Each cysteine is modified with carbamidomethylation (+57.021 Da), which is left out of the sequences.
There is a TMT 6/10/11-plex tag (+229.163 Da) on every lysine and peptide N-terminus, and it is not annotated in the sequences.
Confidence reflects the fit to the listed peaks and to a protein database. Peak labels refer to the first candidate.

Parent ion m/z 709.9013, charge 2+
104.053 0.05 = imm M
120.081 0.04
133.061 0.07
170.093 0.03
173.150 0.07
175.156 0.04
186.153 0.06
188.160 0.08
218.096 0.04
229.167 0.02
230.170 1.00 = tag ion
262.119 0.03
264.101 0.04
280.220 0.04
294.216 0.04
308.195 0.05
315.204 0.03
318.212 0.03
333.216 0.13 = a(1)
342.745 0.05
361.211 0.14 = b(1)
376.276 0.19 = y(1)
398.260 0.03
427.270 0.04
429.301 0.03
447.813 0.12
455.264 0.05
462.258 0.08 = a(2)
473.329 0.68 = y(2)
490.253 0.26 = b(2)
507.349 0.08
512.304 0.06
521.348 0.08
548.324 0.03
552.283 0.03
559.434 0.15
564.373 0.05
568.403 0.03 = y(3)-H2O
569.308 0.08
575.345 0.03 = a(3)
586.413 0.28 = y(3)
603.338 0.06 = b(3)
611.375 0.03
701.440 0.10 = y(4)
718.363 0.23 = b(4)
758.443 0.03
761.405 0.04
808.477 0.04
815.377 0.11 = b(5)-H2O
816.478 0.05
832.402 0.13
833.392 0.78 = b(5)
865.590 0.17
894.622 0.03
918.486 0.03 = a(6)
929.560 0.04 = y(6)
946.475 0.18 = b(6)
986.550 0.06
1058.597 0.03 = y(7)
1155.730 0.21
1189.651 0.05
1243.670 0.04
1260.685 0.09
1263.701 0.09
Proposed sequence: MELDDLPK [secure]
PTMs: only the fixed ones; Chemical formula: C57[13C]8H109N11[15N]2O19S; Mass error: -0.8 ppm; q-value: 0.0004; Peptide ends: one end was not made by the enzyme; Residues whose order the peaks leave open: none

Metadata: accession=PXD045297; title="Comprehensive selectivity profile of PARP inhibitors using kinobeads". Organism of origin: Homo sapiens. Experimental condition: material: lysate mix of HEK293, K-562, HepG2 cells and placenta; method: kinobeads pull-down, TMT labelled. The peptides result from digestion with trypsin.